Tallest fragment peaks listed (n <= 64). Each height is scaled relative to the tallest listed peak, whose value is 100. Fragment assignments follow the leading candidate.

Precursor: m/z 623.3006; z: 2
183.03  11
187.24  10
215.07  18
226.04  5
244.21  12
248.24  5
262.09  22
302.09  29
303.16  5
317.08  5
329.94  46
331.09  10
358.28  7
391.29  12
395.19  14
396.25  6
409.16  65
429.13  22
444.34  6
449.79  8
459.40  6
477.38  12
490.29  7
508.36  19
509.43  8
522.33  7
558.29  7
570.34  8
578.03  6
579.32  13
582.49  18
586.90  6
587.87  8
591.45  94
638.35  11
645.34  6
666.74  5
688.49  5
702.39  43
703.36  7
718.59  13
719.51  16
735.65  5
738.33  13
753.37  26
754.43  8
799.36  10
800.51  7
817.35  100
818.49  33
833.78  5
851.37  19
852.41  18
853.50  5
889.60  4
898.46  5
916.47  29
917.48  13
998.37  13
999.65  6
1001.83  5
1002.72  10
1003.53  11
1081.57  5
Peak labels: 248.24 y2, 395.19 y3, 508.36 y4, 645.34 y5, 702.39 y6, 817.35 y7, 409.16 y7^2+, 916.47 y8, 183.03 b2, 329.94 b3, 429.13 b4, 738.33 b7, 851.37 b8, 998.37 b9, 490.29 y4-18, 799.36 y7-18, 898.46 y8-18, 449.79 y8-18^2+, 1081.57 b10-18, 302.09 a3, 509.43 y4 iso1, 703.36 y6 iso1, 818.49 y7 iso1, 917.48 y8 iso1
Peptide: (fo)-GPFVDGHLM(ox)TK (0.90)
PTMs: formylation on the N-terminus and oxidation on M9
Chemical formula: C55H84N14O17S
Calculated monoisotopic mass: 1244.5860 Da
Bonds covered: 8 of 10
From protein: Small ribosomal subunit protein uS19 (rpsS, P21476)
Position in protein: 8-18
Observed mass: 1244.587 Da

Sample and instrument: In terms of species, the sample is from Bacillus subtilis subsp. subtilis str. 168. Recorded for this sample: strain: 168; material: cells; medium: LB; extract: anti-FLAG affinity pull-down, in-gel tryptic digest. The digesting enzyme was trypsin. Acquisition was done on Q Exactive Plus. Expect fragment mass errors of up to 0.5 m/z.